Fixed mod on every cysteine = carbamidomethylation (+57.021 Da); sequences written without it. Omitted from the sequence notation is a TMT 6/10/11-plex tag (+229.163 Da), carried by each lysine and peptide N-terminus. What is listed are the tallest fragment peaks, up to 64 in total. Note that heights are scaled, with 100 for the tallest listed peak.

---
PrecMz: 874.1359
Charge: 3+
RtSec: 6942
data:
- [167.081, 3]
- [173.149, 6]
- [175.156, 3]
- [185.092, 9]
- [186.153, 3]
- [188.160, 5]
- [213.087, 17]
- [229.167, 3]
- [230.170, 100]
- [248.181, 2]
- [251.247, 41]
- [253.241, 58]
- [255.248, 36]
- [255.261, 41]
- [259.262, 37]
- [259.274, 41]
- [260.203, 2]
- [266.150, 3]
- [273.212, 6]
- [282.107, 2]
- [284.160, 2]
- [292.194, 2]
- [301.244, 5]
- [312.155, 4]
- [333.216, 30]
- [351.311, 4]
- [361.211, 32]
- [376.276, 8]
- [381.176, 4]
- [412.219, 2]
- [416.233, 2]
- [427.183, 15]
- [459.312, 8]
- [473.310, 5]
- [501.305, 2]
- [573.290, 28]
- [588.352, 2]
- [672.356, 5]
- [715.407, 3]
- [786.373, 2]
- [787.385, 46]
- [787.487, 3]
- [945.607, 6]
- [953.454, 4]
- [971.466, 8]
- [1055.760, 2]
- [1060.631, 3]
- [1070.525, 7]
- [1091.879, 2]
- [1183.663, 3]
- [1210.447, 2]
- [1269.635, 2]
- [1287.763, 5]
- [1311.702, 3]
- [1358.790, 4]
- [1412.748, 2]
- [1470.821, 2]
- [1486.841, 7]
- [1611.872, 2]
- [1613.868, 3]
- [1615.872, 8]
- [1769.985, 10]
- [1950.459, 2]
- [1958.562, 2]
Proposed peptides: {"MPDVDPSVQANLDKEM(ox)K": "99%"}
Modified residues: oxidation on M16; Formula: C104[13C]12H193N24[15N]3O36S2; Monoisotopic mass: 2619.3857 Da; Mass error: +0.1 ppm; Backbone bonds with an ion: 7 of 16; Observed mass: 2619.386 Da
Peaks accounted for: {"230.170": "tag ion", "266.150": "PSV-H2O internal", "284.160": "PSV internal", "312.155": "PDV internal", "333.216": "a1", "361.211": "b1", "376.276": "y1", "412.219": "PSVQ internal", "427.183": "PDVD internal", "459.312": "y2-CH4SO", "573.290": "b3", "588.352": "y3-CH4SO", "672.356": "b4", "787.385": "b5", "945.607": "y4-CH4SO", "953.454": "b7-H2O", "971.466": "b7", "1269.635": "b10", "1287.763": "y7-CH4SO"}

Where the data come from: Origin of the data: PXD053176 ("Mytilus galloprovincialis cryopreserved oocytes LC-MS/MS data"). Species sampled: Mytilus galloprovincialis. Conditions of this sample: material: oocytes; multiplexed conditions: seawater control, DMSO 1.5 M, ethylene glycol 1.5 M, each cryoprotectant with flash freezing or monitored slow freezing; fraction: 4. Proteolysis: trypsin. Data acquired on LTQ Orbitrap Elite.